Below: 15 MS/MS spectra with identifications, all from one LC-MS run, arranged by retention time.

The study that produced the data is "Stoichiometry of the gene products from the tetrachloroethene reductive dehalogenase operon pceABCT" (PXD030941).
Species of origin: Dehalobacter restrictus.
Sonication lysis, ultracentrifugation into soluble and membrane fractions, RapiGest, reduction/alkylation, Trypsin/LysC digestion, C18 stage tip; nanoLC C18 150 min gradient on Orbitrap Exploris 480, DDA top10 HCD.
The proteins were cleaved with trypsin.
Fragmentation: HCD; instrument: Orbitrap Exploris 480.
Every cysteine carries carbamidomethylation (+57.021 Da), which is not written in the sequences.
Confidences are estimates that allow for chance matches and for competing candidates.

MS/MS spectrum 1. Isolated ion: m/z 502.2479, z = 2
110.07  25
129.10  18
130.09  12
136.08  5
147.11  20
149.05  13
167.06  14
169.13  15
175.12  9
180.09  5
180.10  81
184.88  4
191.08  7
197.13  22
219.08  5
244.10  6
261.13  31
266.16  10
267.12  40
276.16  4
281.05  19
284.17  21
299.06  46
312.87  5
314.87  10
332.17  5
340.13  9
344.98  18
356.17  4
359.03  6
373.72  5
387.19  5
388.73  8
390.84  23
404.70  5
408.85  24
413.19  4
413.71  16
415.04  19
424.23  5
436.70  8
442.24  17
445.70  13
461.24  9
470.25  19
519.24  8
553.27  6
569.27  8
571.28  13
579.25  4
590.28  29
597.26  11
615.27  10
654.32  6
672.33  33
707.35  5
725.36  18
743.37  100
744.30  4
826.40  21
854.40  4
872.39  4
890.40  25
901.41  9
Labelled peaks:
* 147.11 = y1
* 284.17 = y2
* 442.24 = y4
* 571.28 = y5
* 672.33 = y6
* 743.37 = y7
* 890.40 = y8
* 445.70 = y8²⁺
* 261.13 = b2
* 332.17 = b3
* 129.10 = y1-H2O
* 130.09 = y1-NH3
* 266.16 = y2-H2O
* 424.23 = y4-H2O
* 553.27 = y5-H2O
* 654.32 = y6-H2O
* 725.36 = y7-H2O
* 826.40 = y8-CH4SO
* 872.39 = y8-H2O
* 413.71 = y8-CH4SO²⁺
* 436.70 = y8-H2O²⁺
* 197.13 = b2-CH4SO
* 470.25 = p-CH4SO²⁺
* 110.07 = immonium H
Peptide candidates: {"IM(+15.99)ATEGTHK": 0.99}

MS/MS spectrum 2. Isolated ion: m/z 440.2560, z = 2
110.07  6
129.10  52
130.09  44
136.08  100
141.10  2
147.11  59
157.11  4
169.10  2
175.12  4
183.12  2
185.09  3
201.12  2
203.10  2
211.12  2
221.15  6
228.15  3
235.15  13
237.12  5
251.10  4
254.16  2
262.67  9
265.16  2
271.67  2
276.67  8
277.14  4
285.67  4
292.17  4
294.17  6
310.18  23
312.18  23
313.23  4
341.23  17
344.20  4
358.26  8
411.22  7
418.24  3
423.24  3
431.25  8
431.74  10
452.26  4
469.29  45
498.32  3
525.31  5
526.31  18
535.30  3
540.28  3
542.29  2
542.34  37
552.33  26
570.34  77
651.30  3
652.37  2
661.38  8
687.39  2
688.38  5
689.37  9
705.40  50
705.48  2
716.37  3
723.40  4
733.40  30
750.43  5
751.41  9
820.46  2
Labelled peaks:
* 147.11 = y1
* 310.18 = y2
* 411.22 = y3
* 652.37 = y5
* 723.40 = y6
* 228.15 = b2
* 341.23 = b3
* 469.29 = b4
* 235.15 = b4²⁺
* 570.34 = b5
* 285.67 = b5²⁺
* 733.40 = b6
* 129.10 = y1-H2O
* 130.09 = y1-NH3
* 292.17 = y2-H2O
* 211.12 = b2-NH3
* 452.26 = b4-NH3
* 552.33 = b5-H2O
* 276.67 = b5-H2O²⁺
* 716.37 = b6-NH3
* 313.23 = a3
* 542.34 = a5
* 705.40 = a6
* 431.25 = p-H2O²⁺
* 431.74 = p-NH3²⁺
* 136.08 = immonium Y
Peptide candidates: {"RALQTYK": 0.99}

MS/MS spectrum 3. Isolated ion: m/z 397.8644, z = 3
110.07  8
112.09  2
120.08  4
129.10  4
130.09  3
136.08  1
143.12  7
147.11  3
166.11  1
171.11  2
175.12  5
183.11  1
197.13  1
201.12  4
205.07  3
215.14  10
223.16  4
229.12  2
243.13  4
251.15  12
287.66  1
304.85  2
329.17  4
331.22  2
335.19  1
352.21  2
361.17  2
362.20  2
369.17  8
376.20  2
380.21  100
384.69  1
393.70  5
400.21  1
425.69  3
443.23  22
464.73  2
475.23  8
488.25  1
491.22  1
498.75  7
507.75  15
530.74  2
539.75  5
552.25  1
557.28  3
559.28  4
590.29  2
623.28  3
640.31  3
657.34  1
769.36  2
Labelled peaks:
* 175.12 = y1
* 331.22 = y2
* 166.11 = y2²⁺
* 287.66 = y5²⁺
* 361.17 = y6²⁺
* 425.69 = y7²⁺
* 475.23 = y8²⁺
* 539.75 = y9²⁺
* 243.13 = b2
* 557.28 = y5-NH3
* 657.34 = y6-CH4SO
* 329.17 = y6-CH4SO²⁺
* 393.70 = y7-CH4SO²⁺
* 443.23 = y8-CH4SO²⁺
* 507.75 = y9-CH4SO²⁺
* 530.74 = y9-H2O²⁺
* 215.14 = a2
* 112.09 = immonium R-NH3
Peptide candidates: {"LEVEM(+15.99)GGERR": 0.99}

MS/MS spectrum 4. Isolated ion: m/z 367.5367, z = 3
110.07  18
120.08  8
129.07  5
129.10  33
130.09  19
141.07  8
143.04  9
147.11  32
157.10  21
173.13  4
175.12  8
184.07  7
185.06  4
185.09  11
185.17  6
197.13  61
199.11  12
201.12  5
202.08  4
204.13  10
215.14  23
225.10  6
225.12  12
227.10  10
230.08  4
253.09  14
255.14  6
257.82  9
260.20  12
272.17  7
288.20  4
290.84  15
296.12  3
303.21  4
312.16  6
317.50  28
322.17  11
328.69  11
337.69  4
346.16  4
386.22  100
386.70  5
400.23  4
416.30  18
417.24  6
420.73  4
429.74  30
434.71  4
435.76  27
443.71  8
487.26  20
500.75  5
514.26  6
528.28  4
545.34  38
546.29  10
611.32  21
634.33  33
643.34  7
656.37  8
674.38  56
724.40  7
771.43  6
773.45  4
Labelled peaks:
* 147.11 = y1
* 303.21 = y2
* 416.30 = y3
* 545.34 = y4
* 674.38 = y5
* 337.69 = y5²⁺
* 771.43 = y6
* 386.22 = y6²⁺
* 257.82 = y6³⁺
* 429.74 = y7²⁺
* 129.10 = y1-H2O
* 130.09 = y1-NH3
* 656.37 = y5-H2O
* 328.69 = y5-H2O²⁺
* 420.73 = y7-H2O²⁺
* 225.12 = b2-H2O
* 312.16 = b3-H2O
* 215.14 = a2
* 157.10 = SP-CO internal
* 173.13 = LS-CO internal
* 185.09 = SP internal
* 199.11 = PE-CO internal
* 201.12 = LS internal
* 227.10 = PE internal
* 528.28 = EEIR internal
Peptide candidates: {"ELSPEEIRK": 0.99}

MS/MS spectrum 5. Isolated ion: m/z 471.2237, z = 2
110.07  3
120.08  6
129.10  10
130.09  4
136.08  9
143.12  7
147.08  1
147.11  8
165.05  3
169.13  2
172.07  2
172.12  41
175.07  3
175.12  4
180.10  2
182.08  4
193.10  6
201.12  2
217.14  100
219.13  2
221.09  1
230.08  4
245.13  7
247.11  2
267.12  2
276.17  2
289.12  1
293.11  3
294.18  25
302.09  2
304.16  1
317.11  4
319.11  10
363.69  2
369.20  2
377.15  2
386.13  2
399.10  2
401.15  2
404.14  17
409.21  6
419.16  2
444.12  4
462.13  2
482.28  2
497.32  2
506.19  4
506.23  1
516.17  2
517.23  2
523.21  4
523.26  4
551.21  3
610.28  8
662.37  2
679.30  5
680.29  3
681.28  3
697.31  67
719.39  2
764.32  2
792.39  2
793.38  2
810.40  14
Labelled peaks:
* 147.11 = y1
* 294.18 = y2
* 409.21 = y3
* 523.26 = y4
* 610.28 = y5
* 697.31 = y6
* 810.40 = y7
* 245.13 = b2
* 129.10 = y1-H2O
* 130.09 = y1-NH3
* 276.17 = y2-H2O
* 506.23 = y4-NH3
* 679.30 = y6-H2O
* 680.29 = y6-NH3
* 792.39 = y7-H2O
* 217.14 = a2
* 147.08 = SS-CO internal
* 175.07 = SS internal
* 201.12 = IS internal
* 230.08 = ND internal
* 289.12 = SSN internal
* 317.11 = SND internal
* 377.15 = NDF internal
* 404.14 = SSND internal
* 120.08 = immonium F
Peptide candidates: {"MISSNDFK": 0.99}

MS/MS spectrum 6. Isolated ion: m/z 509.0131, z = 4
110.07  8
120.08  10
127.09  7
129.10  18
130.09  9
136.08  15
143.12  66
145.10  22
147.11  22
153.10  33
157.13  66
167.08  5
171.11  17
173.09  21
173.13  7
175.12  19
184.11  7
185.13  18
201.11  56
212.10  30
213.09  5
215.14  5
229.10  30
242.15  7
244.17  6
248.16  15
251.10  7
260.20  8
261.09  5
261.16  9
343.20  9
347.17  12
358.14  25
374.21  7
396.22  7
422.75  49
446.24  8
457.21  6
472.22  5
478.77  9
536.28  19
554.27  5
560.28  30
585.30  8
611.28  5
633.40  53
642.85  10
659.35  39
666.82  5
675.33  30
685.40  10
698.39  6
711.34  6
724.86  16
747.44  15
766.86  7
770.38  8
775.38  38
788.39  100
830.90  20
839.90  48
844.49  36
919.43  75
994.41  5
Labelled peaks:
* 147.11 = y1
* 685.40 = y6
* 343.20 = y6²⁺
* 478.77 = y8²⁺
* 536.28 = y9²⁺
* 675.33 = y11²⁺
* 724.86 = y12²⁺
* 775.38 = y13²⁺
* 839.90 = y14²⁺
* 560.28 = y14³⁺
* 185.13 = b2
* 242.15 = b3
* 129.10 = y1-H2O
* 130.09 = y1-NH3
* 666.82 = y11-NH3²⁺
* 830.90 = y14-H2O²⁺
* 157.13 = a2
* 136.08 = immonium Y
Peptide candidates: {"ALGIETVYDDRDERPGVK": 0.99}

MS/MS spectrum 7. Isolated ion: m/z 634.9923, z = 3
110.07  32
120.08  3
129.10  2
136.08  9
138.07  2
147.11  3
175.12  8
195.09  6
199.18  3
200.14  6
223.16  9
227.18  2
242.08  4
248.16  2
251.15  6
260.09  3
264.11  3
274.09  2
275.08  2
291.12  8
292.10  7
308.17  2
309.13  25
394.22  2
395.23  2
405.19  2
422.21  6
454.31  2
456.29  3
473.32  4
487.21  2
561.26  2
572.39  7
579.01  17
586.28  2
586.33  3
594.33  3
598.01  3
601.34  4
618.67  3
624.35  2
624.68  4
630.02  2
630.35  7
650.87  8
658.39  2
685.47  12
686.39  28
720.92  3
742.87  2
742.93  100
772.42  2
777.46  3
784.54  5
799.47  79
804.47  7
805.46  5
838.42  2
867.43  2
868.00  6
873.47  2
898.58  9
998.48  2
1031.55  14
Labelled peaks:
* 147.11 = y1
* 248.16 = y2
* 395.23 = y3
* 772.42 = y6
* 873.47 = y7
* 838.42 = y14²⁺
* 867.43 = b8
* 129.10 = y1-H2O
* 200.14 = a2
* 120.08 = immonium F
* 136.08 = immonium Y
Peptide candidates: {"NIERPEGAYTTYLFTK": 0.90}

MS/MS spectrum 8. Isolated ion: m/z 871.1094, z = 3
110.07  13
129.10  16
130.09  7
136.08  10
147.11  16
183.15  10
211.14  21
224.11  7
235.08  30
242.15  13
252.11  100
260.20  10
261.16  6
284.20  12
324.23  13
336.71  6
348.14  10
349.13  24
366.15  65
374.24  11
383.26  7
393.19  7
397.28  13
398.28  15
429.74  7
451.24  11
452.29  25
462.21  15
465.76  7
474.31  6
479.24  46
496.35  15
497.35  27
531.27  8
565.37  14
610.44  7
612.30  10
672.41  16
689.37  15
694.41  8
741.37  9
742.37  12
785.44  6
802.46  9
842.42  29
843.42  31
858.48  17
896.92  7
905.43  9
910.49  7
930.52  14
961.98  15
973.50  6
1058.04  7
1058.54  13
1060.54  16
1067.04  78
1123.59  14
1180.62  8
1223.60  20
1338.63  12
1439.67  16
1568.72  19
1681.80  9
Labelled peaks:
* 147.11 = y1
* 260.20 = y2
* 672.41 = y5
* 336.71 = y5²⁺
* 858.48 = y7
* 429.74 = y7²⁺
* 973.50 = y8
* 1060.54 = y9
* 1223.60 = y10
* 612.30 = y10²⁺
* 1338.63 = y11
* 1439.67 = y12
* 1568.72 = y13
* 1681.80 = y14
* 905.43 = y15²⁺
* 961.98 = y16²⁺
* 1067.04 = y18²⁺
* 1123.59 = y19²⁺
* 1180.62 = y20²⁺
* 252.11 = b2
* 366.15 = b3
* 479.24 = b4
* 689.37 = b6
* 802.46 = b7
* 930.52 = b8
* 465.76 = b8²⁺
* 129.10 = y1-H2O
* 130.09 = y1-NH3
* 896.92 = y15-NH3²⁺
* 1058.04 = y18-H2O²⁺
* 1058.54 = y18-NH3²⁺
* 235.08 = b2-NH3
* 348.14 = b3-H2O
* 349.13 = b3-NH3
* 462.21 = b4-NH3
* 785.44 = b7-NH3
* 224.11 = a2
* 451.24 = a4
* 183.15 = IP-CO internal
* 211.14 = IP internal
* 242.15 = LQ internal
* 324.23 = IPL internal
* 452.29 = PLLQ internal
* 565.37 = PLLQI internal
* 694.41 = PLLQIE internal
* 110.07 = immonium H
* 136.08 = immonium Y
Peptide candidates: {"NHNIPLLQIETDYSDADRQQIK": 0.99}

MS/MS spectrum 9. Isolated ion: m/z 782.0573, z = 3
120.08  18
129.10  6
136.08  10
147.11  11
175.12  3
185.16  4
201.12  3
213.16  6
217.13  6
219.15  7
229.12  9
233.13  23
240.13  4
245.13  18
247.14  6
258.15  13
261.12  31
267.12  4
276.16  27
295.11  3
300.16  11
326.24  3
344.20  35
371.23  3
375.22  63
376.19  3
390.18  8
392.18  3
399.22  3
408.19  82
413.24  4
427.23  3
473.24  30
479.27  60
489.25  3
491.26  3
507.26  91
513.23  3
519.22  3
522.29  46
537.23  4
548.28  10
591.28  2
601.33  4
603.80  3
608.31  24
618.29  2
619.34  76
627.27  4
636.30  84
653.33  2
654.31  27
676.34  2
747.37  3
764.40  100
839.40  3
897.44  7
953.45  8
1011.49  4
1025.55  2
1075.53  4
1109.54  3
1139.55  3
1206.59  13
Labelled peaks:
* 175.12 = y1
* 548.28 = y4
* 676.34 = y5
* 839.40 = y6
* 953.45 = y7
* 1109.54 = y9
* 1206.59 = y10
* 603.80 = y10²⁺
* 229.12 = b2
* 300.16 = b3
* 399.22 = b4
* 201.12 = a2
* 371.23 = a4
* 120.08 = immonium F
* 136.08 = immonium Y
Peptide candidates: {"VEAVLPASEQNPGVNYQPFER": 0.90}
Further peaks fit a co-eluting peptide: LVLVQNPAGGTFGYK, charge 2, m/z 782.43; its peaks: y1 147.11, b2 213.16, b3 326.24, y9 897.44, y10 1011.49, y11 1139.55

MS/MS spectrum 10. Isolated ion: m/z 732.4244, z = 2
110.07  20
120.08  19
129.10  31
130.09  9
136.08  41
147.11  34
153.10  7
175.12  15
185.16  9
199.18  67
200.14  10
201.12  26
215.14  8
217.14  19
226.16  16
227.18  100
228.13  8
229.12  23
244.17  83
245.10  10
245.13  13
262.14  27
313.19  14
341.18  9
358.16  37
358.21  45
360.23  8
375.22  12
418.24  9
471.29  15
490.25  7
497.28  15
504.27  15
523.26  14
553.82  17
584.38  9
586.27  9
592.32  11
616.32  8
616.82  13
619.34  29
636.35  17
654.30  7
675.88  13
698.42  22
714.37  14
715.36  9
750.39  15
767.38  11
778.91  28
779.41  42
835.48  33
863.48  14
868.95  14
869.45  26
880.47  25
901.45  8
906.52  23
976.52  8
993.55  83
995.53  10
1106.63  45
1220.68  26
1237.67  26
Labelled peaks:
* 147.11 = y1
* 244.17 = y2
* 584.38 = y5
* 698.42 = y6
* 835.48 = y7
* 418.24 = y7²⁺
* 906.52 = y8
* 1237.67 = y11
* 619.34 = y11²⁺
* 675.88 = y12²⁺
* 227.18 = b2
* 358.21 = b3
* 880.47 = b8
* 993.55 = b9
* 497.28 = b9²⁺
* 1106.63 = b10
* 553.82 = b10²⁺
* 1220.68 = b11
* 129.10 = y1-H2O
* 130.09 = y1-NH3
* 226.16 = y2-H2O
* 341.18 = y3-NH3
* 976.52 = b9-NH3
* 199.18 = a2
* 200.14 = NI-CO internal
* 201.12 = LS internal
* 217.14 = LM-CO internal
* 228.13 = NI internal
* 245.13 = LM internal
* 110.07 = immonium H
Peptide candidates: {"LLMLSAHNILNPK": 0.99}

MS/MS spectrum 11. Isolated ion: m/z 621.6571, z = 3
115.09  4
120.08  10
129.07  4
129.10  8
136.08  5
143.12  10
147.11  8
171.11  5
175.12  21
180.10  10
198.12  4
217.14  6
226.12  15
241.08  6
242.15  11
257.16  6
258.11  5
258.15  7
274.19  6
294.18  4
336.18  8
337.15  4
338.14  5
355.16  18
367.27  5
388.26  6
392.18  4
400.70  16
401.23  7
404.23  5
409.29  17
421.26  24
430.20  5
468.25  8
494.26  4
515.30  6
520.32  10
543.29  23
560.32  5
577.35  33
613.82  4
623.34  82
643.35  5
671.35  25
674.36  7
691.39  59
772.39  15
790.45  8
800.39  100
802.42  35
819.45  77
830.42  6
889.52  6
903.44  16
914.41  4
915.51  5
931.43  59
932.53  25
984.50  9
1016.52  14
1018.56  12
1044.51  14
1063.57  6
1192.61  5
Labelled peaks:
* 175.12 = y1
* 274.19 = y2
* 421.26 = y3
* 520.32 = y4
* 577.35 = y5
* 691.39 = y6
* 819.45 = y7
* 932.53 = y8
* 1063.57 = y9
* 1192.61 = y10
* 430.20 = b4
* 543.29 = b5
* 671.35 = b6
* 336.18 = b6²⁺
* 800.39 = b7
* 400.70 = b7²⁺
* 931.43 = b8
* 1044.51 = b9
* 257.16 = y2-NH3
* 404.23 = y3-NH3
* 560.32 = y5-NH3
* 674.36 = y6-NH3
* 802.42 = y7-NH3
* 915.51 = y8-NH3
* 392.18 = b7-NH3²⁺
* 914.41 = b8-NH3
* 515.30 = a5
* 643.35 = a6
* 772.39 = a7
* 903.44 = a8
* 1016.52 = a9
* 242.15 = LQ internal
* 258.11 = QE internal
* 120.08 = immonium F
Peptide candidates: {"ARDSLQEMIQNGVFVR": 0.99}

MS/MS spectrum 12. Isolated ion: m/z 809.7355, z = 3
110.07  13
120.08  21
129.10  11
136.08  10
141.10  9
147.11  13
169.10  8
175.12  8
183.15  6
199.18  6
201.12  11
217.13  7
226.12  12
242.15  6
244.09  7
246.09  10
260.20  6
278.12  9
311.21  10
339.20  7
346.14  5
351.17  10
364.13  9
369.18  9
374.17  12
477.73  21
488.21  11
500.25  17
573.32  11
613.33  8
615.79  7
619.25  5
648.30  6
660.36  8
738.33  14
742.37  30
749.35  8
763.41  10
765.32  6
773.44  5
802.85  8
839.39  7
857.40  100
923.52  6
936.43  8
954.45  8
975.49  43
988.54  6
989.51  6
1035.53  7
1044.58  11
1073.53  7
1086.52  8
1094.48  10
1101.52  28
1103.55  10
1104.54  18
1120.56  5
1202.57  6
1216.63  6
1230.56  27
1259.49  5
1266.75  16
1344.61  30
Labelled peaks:
* 175.12 = y1
* 763.41 = y6
* 975.49 = y8
* 1103.55 = y9
* 1216.63 = y10
* 648.30 = b6
* 749.35 = b7
* 1086.52 = y9-NH3
* 1094.48 = b10-H2O
* 120.08 = immonium F
Peptide candidates: {"KM(+15.99)GDTVTFESVIQPDALEFQR": 0.90}

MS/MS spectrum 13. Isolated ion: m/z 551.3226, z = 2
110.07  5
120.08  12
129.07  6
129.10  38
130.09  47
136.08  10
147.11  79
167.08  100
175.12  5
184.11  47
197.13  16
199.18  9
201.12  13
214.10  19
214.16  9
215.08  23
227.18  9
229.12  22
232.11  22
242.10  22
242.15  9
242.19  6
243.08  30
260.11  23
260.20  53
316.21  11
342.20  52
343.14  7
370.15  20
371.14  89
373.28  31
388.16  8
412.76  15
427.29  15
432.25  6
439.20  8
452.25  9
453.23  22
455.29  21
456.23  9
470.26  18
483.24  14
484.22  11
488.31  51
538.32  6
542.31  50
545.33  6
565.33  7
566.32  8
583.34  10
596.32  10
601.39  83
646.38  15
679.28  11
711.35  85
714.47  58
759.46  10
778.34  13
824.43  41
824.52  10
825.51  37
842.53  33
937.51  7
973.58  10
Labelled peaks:
* 147.11 = y1
* 260.20 = y2
* 373.28 = y3
* 488.31 = y4
* 601.39 = y5
* 714.47 = y6
* 842.53 = y7
* 973.58 = y8
* 260.11 = b2
* 388.16 = b3
* 129.10 = y1-H2O
* 130.09 = y1-NH3
* 242.19 = y2-H2O
* 824.52 = y7-H2O
* 825.51 = y7-NH3
* 412.76 = y7-H2O²⁺
* 242.10 = b2-H2O
* 243.08 = b2-NH3
* 370.15 = b3-H2O
* 371.14 = b3-NH3
* 483.24 = b4-H2O
* 484.22 = b4-NH3
* 596.32 = b5-H2O
* 711.35 = b6-H2O
* 824.43 = b7-H2O
* 937.51 = b8-H2O
* 232.11 = a2
* 542.31 = p-H2O²⁺
* 199.18 = IL-CO internal
* 201.12 = LD-CO internal
* 214.16 = QI-CO internal
* 227.18 = IL internal
* 229.12 = LD internal
* 242.15 = QI internal
* 342.20 = ILD internal
* 455.29 = ILDI internal
* 470.26 = QILD internal
Peptide candidates: {"QMQILDIIK": 0.99}

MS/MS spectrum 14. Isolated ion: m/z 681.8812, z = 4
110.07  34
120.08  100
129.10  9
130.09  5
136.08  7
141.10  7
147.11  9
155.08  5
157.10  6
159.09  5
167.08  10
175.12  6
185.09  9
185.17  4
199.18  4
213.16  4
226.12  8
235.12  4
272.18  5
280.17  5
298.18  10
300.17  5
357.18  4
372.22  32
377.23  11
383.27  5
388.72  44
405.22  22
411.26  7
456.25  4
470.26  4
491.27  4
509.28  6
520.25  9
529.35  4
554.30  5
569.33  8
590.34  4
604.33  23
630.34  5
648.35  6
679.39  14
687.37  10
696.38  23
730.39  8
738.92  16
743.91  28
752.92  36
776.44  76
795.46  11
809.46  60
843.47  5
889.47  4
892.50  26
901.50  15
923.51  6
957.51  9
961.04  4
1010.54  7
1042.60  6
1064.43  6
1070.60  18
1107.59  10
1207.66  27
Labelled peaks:
* 147.11 = y1
* 372.22 = y3
* 509.28 = y4
* 679.39 = y6
* 776.44 = y7
* 388.72 = y7²⁺
* 923.51 = y8
* 1010.54 = y9
* 1107.59 = y10
* 554.30 = y10²⁺
* 520.25 = b4
* 730.39 = b6
* 843.47 = b7
* 957.51 = b8
* 1070.60 = b9
* 1207.66 = b10
* 604.33 = b10²⁺
* 696.38 = b12²⁺
* 752.92 = b13²⁺
* 809.46 = b14²⁺
* 901.50 = b16²⁺
* 129.10 = y1-H2O
* 130.09 = y1-NH3
* 491.27 = y4-H2O
* 470.26 = b8-H2O²⁺
* 687.37 = b12-H2O²⁺
* 743.91 = b13-H2O²⁺
* 892.50 = b16-H2O²⁺
* 1042.60 = a9
* 155.08 = PG internal
* 157.10 = PS-CO internal
* 167.08 = PS-H2O internal
* 185.09 = PS internal
* 226.12 = PQ internal
* 235.12 = HP internal
* 280.17 = PSL-H2O internal
* 298.18 = PSL internal
* 405.22 = PGLH internal
* 411.26 = PSLL internal
* 630.34 = PGLHPQ internal
* 110.07 = immonium H
* 120.08 = immonium F
* 136.08 = immonium Y
Peptide candidates: {"RAEYPILNIHPSLLPSFPGLHPQK": 0.99}

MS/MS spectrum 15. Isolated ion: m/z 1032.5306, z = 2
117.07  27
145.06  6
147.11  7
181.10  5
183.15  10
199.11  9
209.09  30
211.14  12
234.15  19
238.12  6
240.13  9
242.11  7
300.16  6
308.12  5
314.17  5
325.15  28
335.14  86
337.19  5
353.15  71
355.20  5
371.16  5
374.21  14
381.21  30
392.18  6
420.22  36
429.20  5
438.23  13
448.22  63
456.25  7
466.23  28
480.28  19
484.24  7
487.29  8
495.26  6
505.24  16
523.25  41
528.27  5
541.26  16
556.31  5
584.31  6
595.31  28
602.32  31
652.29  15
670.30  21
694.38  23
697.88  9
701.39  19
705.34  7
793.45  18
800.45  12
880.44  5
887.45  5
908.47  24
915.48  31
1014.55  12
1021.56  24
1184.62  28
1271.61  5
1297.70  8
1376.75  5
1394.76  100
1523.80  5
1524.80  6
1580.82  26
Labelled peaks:
* 147.11 = y1
* 234.15 = y2
* 381.21 = y3
* 480.28 = y4
* 595.31 = y5
* 694.38 = y6
* 793.45 = y7
* 908.47 = y8
* 1021.56 = y9
* 1184.62 = y10
* 1297.70 = y11
* 1394.76 = y12
* 697.88 = y12²⁺
* 1523.80 = y13
* 1580.82 = y14
* 371.16 = b4
* 484.24 = b5
* 541.26 = b6
* 670.30 = b7
* 880.44 = b9
* 1271.61 = b12
* 1376.75 = y12-H2O
* 209.09 = b2-H2O
* 353.15 = b4-H2O
* 466.23 = b5-H2O
* 523.25 = b6-H2O
* 652.29 = b7-H2O
* 199.11 = a2
* 456.25 = a5
* 117.07 = GS-CO internal
* 145.06 = GS internal
* 183.15 = PL-CO internal
* 211.14 = PL internal
* 242.11 = PGS internal
* 300.16 = LGE internal
* 314.17 = DVV internal
* 355.20 = PGSL internal
* 374.21 = PLY internal
* 392.18 = YLD internal
* 429.20 = DVVD internal
* 487.29 = PLYL internal
* 602.32 = PLYLD internal
* 701.39 = PLYLDV internal
* 1524.80 = y13 M+1
Peptide candidates: {"EPGSLGEPLYLDVVDVFSK": 0.99}